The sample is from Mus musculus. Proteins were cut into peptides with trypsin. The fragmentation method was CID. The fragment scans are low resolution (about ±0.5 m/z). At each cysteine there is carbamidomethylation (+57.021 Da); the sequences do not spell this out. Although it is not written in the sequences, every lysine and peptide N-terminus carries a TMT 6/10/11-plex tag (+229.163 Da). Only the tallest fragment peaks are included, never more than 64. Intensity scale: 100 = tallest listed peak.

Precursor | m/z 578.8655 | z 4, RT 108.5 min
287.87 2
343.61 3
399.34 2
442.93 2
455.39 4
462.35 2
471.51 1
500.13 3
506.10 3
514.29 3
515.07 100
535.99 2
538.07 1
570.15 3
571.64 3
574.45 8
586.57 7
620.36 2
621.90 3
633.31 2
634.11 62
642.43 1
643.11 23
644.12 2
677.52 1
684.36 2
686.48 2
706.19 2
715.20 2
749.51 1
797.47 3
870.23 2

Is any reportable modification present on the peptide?
No reportable modification.

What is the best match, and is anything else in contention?
LLEVLSGETLPKPTK
Probability correct: 99%

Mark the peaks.
574.45 y3
287.87 y3(2+)
515.07 y5(2+)
621.90 y7(2+)
797.47 b5
535.99 b8(2+)
586.57 b9(2+)
643.11 b10(2+)
870.23 b12(2+)
634.11 b10-18(2+)

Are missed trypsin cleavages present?
There are none.

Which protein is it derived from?
Spectrin beta chain (Sptbn2, Q68FG2), residues 94 to 108.